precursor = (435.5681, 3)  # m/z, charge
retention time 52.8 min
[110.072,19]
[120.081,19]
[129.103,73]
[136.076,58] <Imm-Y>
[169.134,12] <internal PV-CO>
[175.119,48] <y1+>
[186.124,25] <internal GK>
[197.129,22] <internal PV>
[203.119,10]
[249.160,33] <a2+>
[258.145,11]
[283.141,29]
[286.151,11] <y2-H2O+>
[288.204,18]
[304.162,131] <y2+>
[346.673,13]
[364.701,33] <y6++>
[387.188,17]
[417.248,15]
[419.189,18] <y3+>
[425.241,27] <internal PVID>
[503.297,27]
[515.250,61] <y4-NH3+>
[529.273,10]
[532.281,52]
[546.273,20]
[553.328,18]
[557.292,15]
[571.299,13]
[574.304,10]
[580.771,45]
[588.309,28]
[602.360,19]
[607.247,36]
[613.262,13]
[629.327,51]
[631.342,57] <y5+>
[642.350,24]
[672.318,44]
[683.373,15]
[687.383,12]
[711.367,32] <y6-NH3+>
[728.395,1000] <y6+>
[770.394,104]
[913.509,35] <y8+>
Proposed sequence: LYDGKPVIDER (99%)
PTMs: none; Theoretical neutral mass: 1303.6772 Da; Matched intensity: 67%; Bond coverage: 6 of 10; Protein: CTP synthase (BN1205_105030, B6KVB6); Observed mass: 1303.682 Da

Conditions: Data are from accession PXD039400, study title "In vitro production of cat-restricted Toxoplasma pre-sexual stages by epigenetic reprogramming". The study covers Homo sapiens and Toxoplasma gondii RH. Conditions of this sample: strain: RH AP2XII-1 mAID / AP2XI-2 mAID; material: infected human foreskin fibroblast cells; genotype: AP2XII-1 and AP2XI-2 conditional double knockdown (auxin-inducible degron); treatment: indole-3-acetic acid (AP2 depletion); time: 48 h; medium: DMEM with 10% fetal bovine serum. The proteins had been digested by trypsin. MS/MS acquired on Q Exactive HF.